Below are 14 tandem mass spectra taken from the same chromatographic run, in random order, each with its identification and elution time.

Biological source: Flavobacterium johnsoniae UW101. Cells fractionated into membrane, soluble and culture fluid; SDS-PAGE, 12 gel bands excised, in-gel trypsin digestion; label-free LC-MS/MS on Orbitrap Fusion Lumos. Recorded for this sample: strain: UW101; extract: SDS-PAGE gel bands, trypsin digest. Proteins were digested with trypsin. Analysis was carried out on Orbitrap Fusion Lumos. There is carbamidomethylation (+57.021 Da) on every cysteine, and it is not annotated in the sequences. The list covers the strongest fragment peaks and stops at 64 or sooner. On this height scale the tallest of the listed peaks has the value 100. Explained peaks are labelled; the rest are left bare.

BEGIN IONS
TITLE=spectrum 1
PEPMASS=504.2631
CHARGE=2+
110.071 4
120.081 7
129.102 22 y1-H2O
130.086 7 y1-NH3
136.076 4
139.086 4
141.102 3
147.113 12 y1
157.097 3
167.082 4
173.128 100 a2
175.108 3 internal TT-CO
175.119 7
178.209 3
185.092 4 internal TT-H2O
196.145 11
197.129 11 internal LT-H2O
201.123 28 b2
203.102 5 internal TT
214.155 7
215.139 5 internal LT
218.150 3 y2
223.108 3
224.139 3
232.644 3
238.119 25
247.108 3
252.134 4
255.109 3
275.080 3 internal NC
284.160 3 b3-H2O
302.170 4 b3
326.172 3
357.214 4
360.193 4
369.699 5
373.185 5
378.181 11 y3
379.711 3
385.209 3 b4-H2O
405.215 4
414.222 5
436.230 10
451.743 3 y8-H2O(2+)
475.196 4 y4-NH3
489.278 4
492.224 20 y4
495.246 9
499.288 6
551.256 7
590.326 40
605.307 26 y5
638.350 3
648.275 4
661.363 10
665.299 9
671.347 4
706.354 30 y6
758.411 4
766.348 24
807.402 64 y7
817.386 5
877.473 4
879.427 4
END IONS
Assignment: SLTTLNCAK, probability 0.99
tR = 23.0 min

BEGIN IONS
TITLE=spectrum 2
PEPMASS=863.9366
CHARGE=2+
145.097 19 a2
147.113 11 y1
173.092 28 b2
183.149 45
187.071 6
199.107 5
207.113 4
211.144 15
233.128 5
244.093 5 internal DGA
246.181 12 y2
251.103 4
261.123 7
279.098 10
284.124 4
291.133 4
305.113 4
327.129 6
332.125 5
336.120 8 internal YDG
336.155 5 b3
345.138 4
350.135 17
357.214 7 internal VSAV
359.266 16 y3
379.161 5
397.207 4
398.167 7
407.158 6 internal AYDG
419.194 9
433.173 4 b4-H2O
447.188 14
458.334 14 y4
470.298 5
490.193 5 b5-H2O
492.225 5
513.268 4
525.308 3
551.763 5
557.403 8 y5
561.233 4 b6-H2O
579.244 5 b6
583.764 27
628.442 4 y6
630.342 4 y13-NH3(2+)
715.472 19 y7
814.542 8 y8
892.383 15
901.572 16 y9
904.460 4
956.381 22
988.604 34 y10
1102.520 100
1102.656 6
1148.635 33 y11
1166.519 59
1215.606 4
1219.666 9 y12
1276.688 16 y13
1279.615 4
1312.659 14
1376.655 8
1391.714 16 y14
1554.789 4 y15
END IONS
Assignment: TAYDGACSSVSAVVLVK, probability 0.99
Probably co-isolated: GEYPIPISM[Oxidation]TEEMGR/2 at m/z 863.39, with b2 at 187.071; b3 at 350.135; b4 at 447.188; y4 at 492.225; y8 at 956.381; y10 at 1166.519; y12 at 1376.655
tR = 35.4 min

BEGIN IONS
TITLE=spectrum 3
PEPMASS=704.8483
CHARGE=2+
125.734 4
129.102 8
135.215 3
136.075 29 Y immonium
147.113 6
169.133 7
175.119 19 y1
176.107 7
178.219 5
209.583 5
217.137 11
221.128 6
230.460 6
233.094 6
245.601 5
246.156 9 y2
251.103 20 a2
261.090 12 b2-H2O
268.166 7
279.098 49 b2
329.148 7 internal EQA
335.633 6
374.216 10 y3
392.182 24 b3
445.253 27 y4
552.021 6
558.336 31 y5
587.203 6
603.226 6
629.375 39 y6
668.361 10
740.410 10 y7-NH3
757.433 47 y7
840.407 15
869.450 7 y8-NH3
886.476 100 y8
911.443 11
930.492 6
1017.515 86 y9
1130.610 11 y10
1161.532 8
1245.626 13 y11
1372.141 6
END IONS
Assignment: YDIMEQALAQAR, probability 0.99
tR = 38.2 min

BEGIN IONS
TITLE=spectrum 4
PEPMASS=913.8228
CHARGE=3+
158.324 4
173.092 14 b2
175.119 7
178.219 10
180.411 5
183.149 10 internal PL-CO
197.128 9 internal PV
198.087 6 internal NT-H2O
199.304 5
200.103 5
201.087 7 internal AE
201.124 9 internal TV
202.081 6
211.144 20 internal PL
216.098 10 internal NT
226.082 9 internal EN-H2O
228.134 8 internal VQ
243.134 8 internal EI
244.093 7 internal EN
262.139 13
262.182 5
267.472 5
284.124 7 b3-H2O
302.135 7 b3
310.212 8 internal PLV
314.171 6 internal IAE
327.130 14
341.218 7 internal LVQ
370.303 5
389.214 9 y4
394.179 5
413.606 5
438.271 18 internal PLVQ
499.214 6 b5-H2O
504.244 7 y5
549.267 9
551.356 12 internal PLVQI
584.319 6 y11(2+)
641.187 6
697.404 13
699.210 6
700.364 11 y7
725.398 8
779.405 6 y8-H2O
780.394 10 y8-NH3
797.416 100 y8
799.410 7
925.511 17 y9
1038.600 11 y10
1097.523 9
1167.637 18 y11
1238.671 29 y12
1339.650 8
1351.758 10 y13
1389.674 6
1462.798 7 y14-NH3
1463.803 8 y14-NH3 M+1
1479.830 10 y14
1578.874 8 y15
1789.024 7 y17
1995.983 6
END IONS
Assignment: TAENTVTSFPLVQIAEIKPPVDANGK, probability 0.99
tR = 43.1 min

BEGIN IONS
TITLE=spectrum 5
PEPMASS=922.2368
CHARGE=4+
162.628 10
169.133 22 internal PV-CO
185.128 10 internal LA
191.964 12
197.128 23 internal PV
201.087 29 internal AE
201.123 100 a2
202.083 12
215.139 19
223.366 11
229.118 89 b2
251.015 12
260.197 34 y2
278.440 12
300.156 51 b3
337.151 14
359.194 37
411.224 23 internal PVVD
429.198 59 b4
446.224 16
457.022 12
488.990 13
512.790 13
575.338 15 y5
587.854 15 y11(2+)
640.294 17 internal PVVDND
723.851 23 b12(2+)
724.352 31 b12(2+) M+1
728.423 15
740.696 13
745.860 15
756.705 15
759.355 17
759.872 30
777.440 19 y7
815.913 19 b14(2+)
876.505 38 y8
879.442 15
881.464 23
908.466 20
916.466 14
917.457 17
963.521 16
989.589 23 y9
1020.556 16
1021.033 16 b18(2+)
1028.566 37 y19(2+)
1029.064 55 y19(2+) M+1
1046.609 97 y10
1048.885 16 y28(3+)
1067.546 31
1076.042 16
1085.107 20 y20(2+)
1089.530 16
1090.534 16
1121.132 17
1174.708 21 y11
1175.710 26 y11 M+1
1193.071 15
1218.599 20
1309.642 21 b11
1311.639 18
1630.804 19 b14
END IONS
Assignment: DLAEIFSKEEFHALPVVDNDELKGIVTTTDVIK, probability 0.99
tR = 46.3 min

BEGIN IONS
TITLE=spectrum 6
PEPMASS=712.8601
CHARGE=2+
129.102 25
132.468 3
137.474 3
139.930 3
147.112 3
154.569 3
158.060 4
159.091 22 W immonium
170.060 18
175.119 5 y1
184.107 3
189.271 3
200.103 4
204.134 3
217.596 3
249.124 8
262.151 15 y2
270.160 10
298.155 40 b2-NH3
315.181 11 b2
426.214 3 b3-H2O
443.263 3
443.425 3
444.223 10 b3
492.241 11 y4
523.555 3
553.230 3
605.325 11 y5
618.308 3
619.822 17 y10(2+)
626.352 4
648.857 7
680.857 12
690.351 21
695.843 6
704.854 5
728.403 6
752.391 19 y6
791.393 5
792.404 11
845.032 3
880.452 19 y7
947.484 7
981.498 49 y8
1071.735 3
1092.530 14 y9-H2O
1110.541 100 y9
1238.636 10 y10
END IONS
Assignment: WKETQFLTESR, probability 0.99
tR = 28.2 min

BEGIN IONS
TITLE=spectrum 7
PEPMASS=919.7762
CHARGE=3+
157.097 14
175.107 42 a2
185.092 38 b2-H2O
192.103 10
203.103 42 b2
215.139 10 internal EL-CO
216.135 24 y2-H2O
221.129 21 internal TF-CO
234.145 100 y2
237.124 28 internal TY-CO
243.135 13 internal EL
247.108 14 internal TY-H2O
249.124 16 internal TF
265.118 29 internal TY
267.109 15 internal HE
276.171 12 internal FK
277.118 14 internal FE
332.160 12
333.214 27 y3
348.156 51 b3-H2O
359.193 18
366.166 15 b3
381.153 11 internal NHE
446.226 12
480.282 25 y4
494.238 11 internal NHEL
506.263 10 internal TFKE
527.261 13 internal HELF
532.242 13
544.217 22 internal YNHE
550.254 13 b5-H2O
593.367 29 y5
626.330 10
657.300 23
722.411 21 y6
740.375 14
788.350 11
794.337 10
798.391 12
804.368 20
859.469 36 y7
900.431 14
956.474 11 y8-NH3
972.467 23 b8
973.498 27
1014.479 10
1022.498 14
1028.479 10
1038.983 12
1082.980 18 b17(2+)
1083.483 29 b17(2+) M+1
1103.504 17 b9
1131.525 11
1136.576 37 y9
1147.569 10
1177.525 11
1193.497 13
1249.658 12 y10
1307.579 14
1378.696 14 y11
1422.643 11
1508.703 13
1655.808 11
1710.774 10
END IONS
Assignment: TTYTTFKEMFEELYNHELFVSK, probability 0.99
tR = 46.1 min

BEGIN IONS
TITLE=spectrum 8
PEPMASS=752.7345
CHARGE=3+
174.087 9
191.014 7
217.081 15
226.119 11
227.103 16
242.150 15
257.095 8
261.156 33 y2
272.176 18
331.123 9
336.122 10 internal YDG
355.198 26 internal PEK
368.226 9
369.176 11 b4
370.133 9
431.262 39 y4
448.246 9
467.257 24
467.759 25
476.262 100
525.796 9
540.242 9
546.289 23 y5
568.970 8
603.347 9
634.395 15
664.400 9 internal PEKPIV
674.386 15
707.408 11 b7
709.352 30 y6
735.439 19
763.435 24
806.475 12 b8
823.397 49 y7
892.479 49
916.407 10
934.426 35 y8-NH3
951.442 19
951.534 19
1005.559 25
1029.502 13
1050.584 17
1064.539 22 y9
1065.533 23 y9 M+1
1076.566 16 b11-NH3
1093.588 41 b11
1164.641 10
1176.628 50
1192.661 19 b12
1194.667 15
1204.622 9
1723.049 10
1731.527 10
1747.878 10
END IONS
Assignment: AAPEKPIVATDVLQNYDGINK, probability 0.99
tR = 34.9 min

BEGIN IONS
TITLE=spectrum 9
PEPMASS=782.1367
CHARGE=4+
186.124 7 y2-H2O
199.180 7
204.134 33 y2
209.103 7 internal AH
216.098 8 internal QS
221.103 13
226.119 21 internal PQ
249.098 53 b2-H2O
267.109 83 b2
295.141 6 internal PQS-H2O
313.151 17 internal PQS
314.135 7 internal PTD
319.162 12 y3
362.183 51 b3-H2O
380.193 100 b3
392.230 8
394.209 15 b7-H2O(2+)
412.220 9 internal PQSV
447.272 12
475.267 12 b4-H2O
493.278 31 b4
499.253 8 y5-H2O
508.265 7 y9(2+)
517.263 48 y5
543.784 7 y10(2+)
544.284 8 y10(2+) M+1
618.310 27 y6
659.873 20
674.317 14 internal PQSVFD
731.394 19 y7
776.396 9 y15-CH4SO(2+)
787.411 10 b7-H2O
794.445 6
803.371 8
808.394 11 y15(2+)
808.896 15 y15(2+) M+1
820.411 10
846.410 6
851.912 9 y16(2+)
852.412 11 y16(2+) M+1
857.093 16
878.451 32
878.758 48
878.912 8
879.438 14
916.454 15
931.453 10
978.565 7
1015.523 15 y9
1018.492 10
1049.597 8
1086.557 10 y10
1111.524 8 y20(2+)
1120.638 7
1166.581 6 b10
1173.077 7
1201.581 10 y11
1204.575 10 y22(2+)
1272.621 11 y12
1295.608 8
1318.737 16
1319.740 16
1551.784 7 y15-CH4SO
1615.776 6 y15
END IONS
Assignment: EHIIPQSVFDEKSPM[Oxidation]VADAHFITPTDGK, probability 0.99
tR = 34.7 min

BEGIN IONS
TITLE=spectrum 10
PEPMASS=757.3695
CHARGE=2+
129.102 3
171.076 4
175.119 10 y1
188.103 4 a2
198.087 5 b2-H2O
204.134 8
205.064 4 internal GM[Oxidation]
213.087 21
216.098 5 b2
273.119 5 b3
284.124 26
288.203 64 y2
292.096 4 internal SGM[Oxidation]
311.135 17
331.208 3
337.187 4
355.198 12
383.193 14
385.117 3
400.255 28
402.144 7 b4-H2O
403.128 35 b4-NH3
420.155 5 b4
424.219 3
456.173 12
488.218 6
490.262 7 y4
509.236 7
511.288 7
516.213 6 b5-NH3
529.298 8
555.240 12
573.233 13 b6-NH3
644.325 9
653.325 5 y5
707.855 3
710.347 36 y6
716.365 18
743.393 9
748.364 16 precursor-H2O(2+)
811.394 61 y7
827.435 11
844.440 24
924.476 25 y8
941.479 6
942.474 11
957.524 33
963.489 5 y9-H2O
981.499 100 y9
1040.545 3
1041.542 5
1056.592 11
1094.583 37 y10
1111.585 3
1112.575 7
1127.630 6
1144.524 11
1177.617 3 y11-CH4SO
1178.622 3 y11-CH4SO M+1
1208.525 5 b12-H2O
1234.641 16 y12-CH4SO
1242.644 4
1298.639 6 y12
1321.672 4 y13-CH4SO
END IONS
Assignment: QSGM[Oxidation]LGLTGYSDLR, probability 0.99
Probably co-isolated: GDPDAVLTVDEPVGK/2 at m/z 756.38, with y2 at 204.134; y4 at 400.255; b5 at 456.173; y5 at 529.298; b6 at 555.240; y6 at 644.325; y7 at 743.393; y8 at 844.440; y9 at 957.524; y10 at 1056.592; y11 at 1127.630
tR = 33.1 min

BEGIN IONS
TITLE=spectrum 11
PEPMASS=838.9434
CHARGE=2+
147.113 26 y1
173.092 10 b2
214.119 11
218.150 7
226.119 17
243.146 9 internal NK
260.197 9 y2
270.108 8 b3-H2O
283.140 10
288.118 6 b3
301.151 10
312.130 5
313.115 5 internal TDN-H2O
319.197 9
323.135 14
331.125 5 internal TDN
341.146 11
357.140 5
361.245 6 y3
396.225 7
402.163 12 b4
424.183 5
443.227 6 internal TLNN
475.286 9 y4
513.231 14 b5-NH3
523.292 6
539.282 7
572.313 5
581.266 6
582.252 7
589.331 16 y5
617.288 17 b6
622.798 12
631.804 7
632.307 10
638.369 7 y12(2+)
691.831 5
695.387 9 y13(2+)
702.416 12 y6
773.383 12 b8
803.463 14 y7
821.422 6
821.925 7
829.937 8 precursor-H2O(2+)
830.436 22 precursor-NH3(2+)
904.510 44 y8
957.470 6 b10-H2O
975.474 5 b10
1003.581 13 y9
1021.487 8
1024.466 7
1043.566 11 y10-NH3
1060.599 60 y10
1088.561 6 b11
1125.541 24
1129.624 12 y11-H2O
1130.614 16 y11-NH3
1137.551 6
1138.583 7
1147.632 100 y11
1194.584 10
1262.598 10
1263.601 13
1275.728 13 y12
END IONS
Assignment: ATDNKSGVTTLNNTIK, probability 0.99
Probably co-isolated: VNSIHSQEELGYTAK/2 at m/z 838.42, with b2 at 214.119; y2 at 218.150; b3 at 301.151; y3 at 319.197; y5 at 539.282; b9 at 1024.466; y10 at 1125.541; b10 at 1137.551; y11 at 1262.598
tR = 23.1 min

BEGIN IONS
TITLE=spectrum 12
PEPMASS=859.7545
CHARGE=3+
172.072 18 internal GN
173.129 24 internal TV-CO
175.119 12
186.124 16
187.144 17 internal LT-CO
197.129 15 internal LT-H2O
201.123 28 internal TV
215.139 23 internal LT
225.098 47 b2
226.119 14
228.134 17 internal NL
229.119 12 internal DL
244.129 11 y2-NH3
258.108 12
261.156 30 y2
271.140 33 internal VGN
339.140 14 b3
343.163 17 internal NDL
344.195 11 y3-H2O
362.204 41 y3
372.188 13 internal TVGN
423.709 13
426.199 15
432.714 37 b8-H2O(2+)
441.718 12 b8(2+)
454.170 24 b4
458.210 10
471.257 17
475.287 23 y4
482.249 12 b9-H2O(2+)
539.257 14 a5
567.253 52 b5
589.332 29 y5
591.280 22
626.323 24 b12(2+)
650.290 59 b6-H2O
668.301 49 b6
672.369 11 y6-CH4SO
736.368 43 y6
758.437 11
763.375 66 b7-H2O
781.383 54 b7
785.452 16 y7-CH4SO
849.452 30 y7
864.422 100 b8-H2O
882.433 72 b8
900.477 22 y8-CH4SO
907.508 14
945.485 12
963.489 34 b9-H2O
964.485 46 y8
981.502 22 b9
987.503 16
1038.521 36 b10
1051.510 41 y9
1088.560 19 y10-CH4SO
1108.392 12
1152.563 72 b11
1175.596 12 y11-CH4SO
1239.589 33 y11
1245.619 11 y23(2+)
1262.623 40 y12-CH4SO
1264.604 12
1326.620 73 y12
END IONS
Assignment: SHNDLTITVGNVSSTSDIM[Oxidation]NLTNK, probability 0.99
tR = 38.5 min

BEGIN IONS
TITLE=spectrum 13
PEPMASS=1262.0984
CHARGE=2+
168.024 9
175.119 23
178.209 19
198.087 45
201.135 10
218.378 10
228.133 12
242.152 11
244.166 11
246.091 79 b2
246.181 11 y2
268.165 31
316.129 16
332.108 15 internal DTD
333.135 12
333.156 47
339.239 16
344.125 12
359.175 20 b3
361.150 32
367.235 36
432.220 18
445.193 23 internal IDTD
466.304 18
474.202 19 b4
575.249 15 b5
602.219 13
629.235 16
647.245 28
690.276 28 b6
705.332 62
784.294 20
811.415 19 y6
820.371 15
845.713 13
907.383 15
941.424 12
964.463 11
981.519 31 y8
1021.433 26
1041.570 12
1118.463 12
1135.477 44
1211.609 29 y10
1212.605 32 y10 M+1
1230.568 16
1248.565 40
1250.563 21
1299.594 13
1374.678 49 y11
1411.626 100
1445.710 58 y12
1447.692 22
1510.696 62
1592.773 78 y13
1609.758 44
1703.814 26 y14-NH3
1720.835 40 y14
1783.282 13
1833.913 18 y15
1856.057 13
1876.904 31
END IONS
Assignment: MNIDTDLQFAYTEGIRDYMVK, probability 0.99
tR = 43.6 min

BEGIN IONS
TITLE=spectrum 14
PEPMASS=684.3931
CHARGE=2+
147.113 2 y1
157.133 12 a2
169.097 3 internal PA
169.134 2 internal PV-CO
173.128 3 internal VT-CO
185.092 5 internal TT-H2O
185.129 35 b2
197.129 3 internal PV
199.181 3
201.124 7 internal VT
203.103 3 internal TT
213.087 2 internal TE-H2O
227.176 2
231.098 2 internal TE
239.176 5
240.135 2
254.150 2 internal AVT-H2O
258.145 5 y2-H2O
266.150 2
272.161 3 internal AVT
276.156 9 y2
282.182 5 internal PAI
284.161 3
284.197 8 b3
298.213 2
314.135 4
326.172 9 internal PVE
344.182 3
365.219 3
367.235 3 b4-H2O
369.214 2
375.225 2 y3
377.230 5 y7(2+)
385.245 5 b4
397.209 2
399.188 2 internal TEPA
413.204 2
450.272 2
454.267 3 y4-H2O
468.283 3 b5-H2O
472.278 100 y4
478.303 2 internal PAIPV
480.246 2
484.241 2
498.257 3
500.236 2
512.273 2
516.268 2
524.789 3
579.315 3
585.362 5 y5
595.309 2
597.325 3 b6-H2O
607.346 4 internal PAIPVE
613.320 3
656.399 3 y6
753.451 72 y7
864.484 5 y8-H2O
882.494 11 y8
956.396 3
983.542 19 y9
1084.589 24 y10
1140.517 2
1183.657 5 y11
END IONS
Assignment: LAVTTEPAIPVEK, probability 0.99
tR = 32.5 min